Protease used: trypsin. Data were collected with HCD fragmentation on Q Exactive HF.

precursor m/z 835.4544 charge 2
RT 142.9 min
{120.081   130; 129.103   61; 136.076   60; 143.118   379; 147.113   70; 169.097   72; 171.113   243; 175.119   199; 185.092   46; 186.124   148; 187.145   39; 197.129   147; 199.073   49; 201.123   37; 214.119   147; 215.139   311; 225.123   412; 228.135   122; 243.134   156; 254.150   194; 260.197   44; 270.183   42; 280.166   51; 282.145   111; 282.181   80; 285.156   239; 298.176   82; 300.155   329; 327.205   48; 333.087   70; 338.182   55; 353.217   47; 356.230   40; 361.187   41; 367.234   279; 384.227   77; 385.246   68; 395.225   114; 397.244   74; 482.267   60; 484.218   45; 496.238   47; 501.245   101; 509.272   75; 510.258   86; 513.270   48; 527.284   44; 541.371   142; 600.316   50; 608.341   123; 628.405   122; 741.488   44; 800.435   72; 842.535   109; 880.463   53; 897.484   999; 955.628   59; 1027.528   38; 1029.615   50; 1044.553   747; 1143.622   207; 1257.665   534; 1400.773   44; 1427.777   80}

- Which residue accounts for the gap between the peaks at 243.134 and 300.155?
  The peaks are 57.021 apart, matching glycine (G) with residue mass 57.021.

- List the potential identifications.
  ELGINVFPSLVYYR (secure)

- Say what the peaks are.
  m/z 897.48: y7
m/z 1044.55: y8
m/z 1257.67: y10
m/z 225.12: b2-18
m/z 300.16: b3
m/z 215.14: a2
m/z 285.16: internal GIN
m/z 1143.62: y9
m/z 175.12: y1
m/z 243.13: b2
m/z 186.12: internal NV-28
m/z 214.12: internal NV
m/z 120.08: imm(F)
m/z 608.34: b6-18
m/z 228.14: internal IN
m/z 395.23: b4-18
m/z 282.15: b3-18
m/z 501.25: y3
m/z 510.26: b5-17
m/z 298.18: internal PSL
m/z 1427.78: y12
m/z 384.23: internal GINV
m/z 509.27: b5-18
m/z 397.24: internal PSLV
m/z 800.44: y6
m/z 136.08: imm(Y)
m/z 338.18: y2
m/z 880.46: y7-17
m/z 280.17: internal PSL-18
m/z 600.32: y4
m/z 185.09: internal PS
m/z 484.22: y3-17
m/z 527.28: b5
m/z 361.19: internal NVF
m/z 1027.53: y8-17
m/z 201.12: internal SL
Probable second peptide in the scan: GLVGC[Carbamidomethyl]DLLTISPALLK/2 at m/z 835.49, with y1 147.11, b2 171.11, y2 260.20, b3 270.18, b4 327.21, y5 541.37, y6 628.41, y7 741.49, y8 842.54